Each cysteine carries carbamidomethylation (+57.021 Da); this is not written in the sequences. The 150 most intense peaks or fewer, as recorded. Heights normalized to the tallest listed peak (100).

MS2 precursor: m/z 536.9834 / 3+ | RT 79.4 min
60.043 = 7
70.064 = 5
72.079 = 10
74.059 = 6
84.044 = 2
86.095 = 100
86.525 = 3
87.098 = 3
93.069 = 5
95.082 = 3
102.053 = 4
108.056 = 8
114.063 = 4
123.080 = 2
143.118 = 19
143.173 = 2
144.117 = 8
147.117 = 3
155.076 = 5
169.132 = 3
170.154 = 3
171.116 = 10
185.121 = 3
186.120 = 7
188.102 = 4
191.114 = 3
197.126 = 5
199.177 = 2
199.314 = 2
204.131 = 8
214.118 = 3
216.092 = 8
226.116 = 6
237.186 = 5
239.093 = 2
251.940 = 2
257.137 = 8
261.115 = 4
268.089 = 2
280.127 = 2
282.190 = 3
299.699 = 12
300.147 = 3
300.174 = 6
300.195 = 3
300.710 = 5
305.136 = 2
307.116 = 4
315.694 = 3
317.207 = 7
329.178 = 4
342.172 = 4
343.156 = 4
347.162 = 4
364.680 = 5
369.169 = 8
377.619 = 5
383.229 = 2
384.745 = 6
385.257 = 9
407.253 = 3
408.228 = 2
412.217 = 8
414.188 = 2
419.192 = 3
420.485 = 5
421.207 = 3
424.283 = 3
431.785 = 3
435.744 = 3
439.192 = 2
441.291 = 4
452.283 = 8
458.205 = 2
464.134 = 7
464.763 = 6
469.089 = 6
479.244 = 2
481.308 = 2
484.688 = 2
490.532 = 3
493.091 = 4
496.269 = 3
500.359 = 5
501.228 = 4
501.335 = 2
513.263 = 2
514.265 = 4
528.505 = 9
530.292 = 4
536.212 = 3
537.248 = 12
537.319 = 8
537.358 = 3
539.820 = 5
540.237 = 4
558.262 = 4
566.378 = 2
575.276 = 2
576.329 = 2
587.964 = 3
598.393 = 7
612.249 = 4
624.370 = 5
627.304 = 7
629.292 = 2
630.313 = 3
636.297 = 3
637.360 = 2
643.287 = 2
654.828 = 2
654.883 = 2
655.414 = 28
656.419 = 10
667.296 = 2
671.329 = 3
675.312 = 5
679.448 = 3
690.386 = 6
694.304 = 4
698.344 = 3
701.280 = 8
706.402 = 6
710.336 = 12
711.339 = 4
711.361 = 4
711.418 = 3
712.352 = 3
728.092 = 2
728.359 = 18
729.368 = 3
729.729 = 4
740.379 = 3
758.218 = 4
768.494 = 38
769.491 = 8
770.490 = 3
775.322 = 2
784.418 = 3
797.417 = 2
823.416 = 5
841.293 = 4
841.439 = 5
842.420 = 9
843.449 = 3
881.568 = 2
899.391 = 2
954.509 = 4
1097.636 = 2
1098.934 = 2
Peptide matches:
1. AVENVNTIIGPALIGK [0.99]
Modified residues: none
Molecular formula: C72H125N19O22
Theoretical neutral mass: 1607.9247 Da
Precursor error: +2.3 ppm
Explained intensity: 45%
Bond coverage: 10 of 15
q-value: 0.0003
Measured neutral mass: 1607.928 Da
Order taken from the database: A1-V2, E3-V5, A12-I14
Peak labels:
70.06 → Imm-P
72.08 → Imm-V
74.06 → y1++
84.04 → Imm-E-H2O
86.10 → Imm-L/I
87.10 → Imm-L/I isotope
102.05 → Imm-E
143.12 → a2
171.12 → b2
204.13 → y2
214.12 → internal-NV
226.12 → internal-GPA
299.70 → y6++
300.20 → y3-NH3
329.18 → internal-NTI
384.75 → y8++
441.29 → y9++
452.28 → internal-PALIG
501.34 → y5
513.26 → b5
598.39 → y6
627.30 → b6
655.41 → y7
656.42 → y7 isotope
710.34 → b7-H2O
711.34 → b7-H2O isotope
711.42 → y14-NH3++
728.36 → b7
729.37 → b7 isotope
768.49 → y8
769.49 → y8 isotope
770.49 → y8 2nd isotope
823.42 → b8-H2O
841.44 → b8
881.57 → y9
954.51 → b9

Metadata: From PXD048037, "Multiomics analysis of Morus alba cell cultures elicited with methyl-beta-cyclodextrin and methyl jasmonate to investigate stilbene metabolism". Taxon: Morus alba. Recorded for this sample: material: suspension culture cells; extract: total protein, phenol extraction, tryptic digest. The proteins underwent trypsin digestion. MS instrument: 6550 iFunnel Q-TOF LC/MS | fragmentation: CID.